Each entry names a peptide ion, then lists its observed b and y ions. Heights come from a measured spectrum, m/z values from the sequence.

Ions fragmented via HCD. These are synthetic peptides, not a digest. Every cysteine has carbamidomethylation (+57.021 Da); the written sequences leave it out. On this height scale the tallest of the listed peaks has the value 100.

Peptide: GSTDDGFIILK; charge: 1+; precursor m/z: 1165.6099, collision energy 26
373.281 26 y(3)
486.365 37 y(4)
680.252 22 b(7)
690.455 98 y(6)
793.336 63 b(8)
805.482 44 y(7)
906.420 100 b(9)
1019.504 70 b(10)

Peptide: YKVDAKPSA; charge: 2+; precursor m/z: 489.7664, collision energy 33
274.140 2 y(3)
292.166 23 b(2)
391.234 11 b(3)
402.235 44 y(4)
408.235 29 y(8)^2+
473.272 43 y(5)
506.261 3 b(4)
577.298 2 b(5)
588.299 42 y(6)
687.367 100 y(7)
815.462 10 y(8)

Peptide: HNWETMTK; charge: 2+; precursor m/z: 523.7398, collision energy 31
147.113 59 y(1)
248.160 73 y(2)
252.109 100 b(2)
334.643 5 b(5)^2+
379.201 19 y(3)
438.188 18 b(3)
450.687 7 b(7)^2+
480.249 37 y(4)
567.231 31 b(4)
609.291 19 y(5)
668.279 40 b(5)
795.371 70 y(6)
799.319 25 b(6)
900.367 9 b(7)
909.413 89 y(7)

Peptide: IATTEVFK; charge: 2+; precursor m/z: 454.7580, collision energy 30
147.113 32 y(1)
185.128 55 b(2)
286.176 4 b(3)
294.181 51 y(2)
362.697 2 y(6)^2+
393.250 22 y(3)
522.292 13 y(4)
623.340 27 y(5)
724.388 100 y(6)
762.403 1 b(7)
795.425 82 y(7)

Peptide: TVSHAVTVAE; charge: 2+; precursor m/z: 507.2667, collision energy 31
148.060 100 y(1)
201.123 13 b(2)
219.098 94 y(2)
318.166 3 y(3)
348.687 5 b(7)^2+
398.222 6 b(8)^2+
407.209 3 y(8)^2+
425.214 9 b(4)
433.740 5 b(9)^2+
496.251 27 b(5)
595.320 27 b(6)
696.367 46 b(7)
795.436 42 b(8)
866.473 22 b(9)

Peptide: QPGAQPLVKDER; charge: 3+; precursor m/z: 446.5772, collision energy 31
175.119 18 y(1)
210.098 6 y(3)^2+
226.119 4 b(2)
274.145 8 y(4)^2+
283.140 1 b(3)
304.162 100 y(2)
323.680 11 y(5)^2+
354.177 8 b(4)
380.222 6 y(6)^2+
419.188 22 y(3)
428.748 73 y(7)^2+
482.236 2 b(5)
492.777 3 y(8)^2+
517.785 1 b(10)^2+
528.296 3 y(9)^2+
547.283 49 y(4)
556.807 38 y(10)^2+
582.306 1 b(11)^2+
605.333 3 y(11)^2+
646.352 59 y(5)
759.436 16 y(6)
856.489 48 y(7)

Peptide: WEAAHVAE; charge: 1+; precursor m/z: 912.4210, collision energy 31
316.129 11 b(2)
387.166 22 b(3)
455.225 39 y(4)
458.203 9 b(4)
526.262 8 y(5)
595.262 100 b(5)
597.299 11 y(6)
694.331 80 b(6)
765.368 25 b(7)

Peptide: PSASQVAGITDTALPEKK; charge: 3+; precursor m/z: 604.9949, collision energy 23
275.208 20 y(2)
501.303 60 y(4)
501.777 40 y(9)^2+
570.288 20 b(6)
614.387 20 y(5)
685.424 20 y(6)
698.347 60 b(8)
779.428 40 y(15)^2+
811.431 40 b(9)
814.946 100 y(16)^2+
858.462 80 y(17)^2+
901.499 40 y(8)
1002.547 60 y(9)

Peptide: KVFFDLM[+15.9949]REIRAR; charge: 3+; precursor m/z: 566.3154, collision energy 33
175.119 54 y(1)
228.171 20 b(2)
246.156 9 y(2)
258.174 31 y(4)^2+
375.239 6 b(3)
400.746 6 y(6)^2+
515.341 6 y(4)
522.307 14 b(4)
530.806 31 y(8)^2+
588.319 9 y(9)^2+
637.334 9 b(5)
644.384 6 y(5)
661.854 23 y(10)^2+
726.395 17 b(11)^2+
735.388 100 y(11)^2+
784.922 43 y(12)^2+

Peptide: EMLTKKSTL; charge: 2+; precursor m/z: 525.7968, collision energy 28
132.102 8 y(1)
233.150 20 y(2)
261.090 73 b(2)
339.213 8 y(6)^2+
374.174 10 b(3)
395.755 62 y(7)^2+
448.277 27 y(4)
460.250 38 b(8)^2+
461.276 52 y(8)^2+
475.222 5 b(4)
576.372 38 y(5)
677.419 100 y(6)
731.412 8 b(6)
790.503 95 y(7)
818.444 10 b(7)
919.492 10 b(8)
921.544 5 y(8)

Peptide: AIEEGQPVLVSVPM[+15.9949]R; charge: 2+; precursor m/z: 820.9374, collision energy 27
175.119 1 y(1)
185.128 12 b(2)
314.171 9 b(3)
419.207 31 y(3)
443.214 8 b(4)
500.235 5 b(5)
507.294 6 y(9)^2+
518.276 7 y(4)
605.308 29 y(5)
628.294 16 b(6)
704.376 17 y(6)
728.877 1 y(13)^2+
817.460 15 y(7)
824.415 5 b(8)
916.528 3 y(8)
937.499 3 b(9)
1013.581 100 y(9)
1036.567 4 b(10)
1141.640 6 y(10)
1198.661 12 y(11)
1327.704 6 y(12)
1456.746 3 y(13)

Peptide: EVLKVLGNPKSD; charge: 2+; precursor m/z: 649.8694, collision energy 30
134.045 46 y(1)
221.077 23 y(2)
229.118 83 b(2)
342.202 25 b(3)
349.172 19 y(3)
446.225 100 y(4)
470.297 19 b(4)
479.272 23 y(9)^2+
535.814 46 y(10)^2+
560.267 11 y(5)
569.366 46 b(5)
583.351 30 b(11)^2+
585.348 12 y(11)^2+
617.289 57 y(6)
682.450 22 b(6)
730.373 67 y(7)
829.441 69 y(8)
853.514 42 b(8)
957.536 36 y(9)
1070.620 17 y(10)